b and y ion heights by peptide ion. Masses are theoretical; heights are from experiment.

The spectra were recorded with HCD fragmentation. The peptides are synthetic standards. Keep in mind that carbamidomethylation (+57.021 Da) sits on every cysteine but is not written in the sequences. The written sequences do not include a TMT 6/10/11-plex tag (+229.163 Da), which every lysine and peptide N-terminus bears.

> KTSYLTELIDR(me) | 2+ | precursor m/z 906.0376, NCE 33
<pre>
189.135 <100> "y1"
304.162 <3> "y2"
526.331 <4> "b5^2+"
530.330 <15> "y4"
576.855 <4> "b6^2+"
587.428 <20> "b1"
641.376 <27> "b7^2+"
688.476 <3> "b2"
697.918 <30> "b8^2+"
754.460 <11> "b9^2+"
760.420 <3> "y6"
811.974 <15> "b10^2+"
873.504 <5> "y7"
938.571 <5> "b4"
1051.655 <4> "b5"
1123.599 <4> "y9"
1152.703 <3> "b6"
1224.647 <8> "y10"
1281.745 <11> "b7"
1394.830 <4> "b8"
1507.914 <2> "b9"
1622.941 <22> "b10"
</pre>

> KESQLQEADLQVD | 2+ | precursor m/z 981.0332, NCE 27
<pre>
134.045 <2> "y1"
361.172 <4> "y3"
586.856 <3> "b6^2+"
587.428 <2> "b1"
651.377 <10> "b7^2+"
686.895 <11> "b8^2+"
716.471 <2> "b2"
744.409 <57> "b9^2+"
800.951 <36> "b10^2+"
864.980 <100> "b11^2+"
914.514 <43> "b12^2+"
931.561 <2> "b4"
1044.645 <3> "b5"
1172.704 <3> "b6"
1301.747 <3> "b7"
1372.784 <3> "b8"
1487.811 <3> "b9"
1600.895 <3> "b10"
</pre>

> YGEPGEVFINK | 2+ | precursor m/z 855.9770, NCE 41
<pre>
376.276 <43> "y1"
393.234 <48> "b1"
450.255 <53> "b2"
490.319 <52> "y2"
579.298 <100> "b3"
603.403 <29> "y3"
676.350 <7> "b4"
733.372 <14> "b5"
750.471 <27> "y4"
849.540 <11> "y5"
862.414 <64> "b6"
961.483 <26> "b7"
978.582 <3> "y6"
1035.604 <4> "y7"
1108.551 <16> "b8"
1132.656 <17> "y8"
1221.635 <3> "b9"
1318.720 <3> "y10"
1335.678 <2> "b10"
</pre>

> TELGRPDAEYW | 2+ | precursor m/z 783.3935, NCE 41
<pre>
205.097 <29> "y1"
331.218 <22> "b1"
368.160 <18> "y2"
393.737 <17> "b5^2+"
442.264 <6> "b6^2+"
460.260 <69> "b2"
499.777 <100> "b7^2+"
535.296 <9> "b8^2+"
573.345 <46> "b3"
599.817 <28> "b9^2+"
630.366 <38> "b4"
681.349 <6> "b10^2+"
780.320 <10> "y6"
786.467 <4> "b5"
993.442 <13> "y8"
998.547 <10> "b7"
1106.526 <24> "y9"
1198.627 <7> "b9"
1235.569 <12> "y10"
</pre>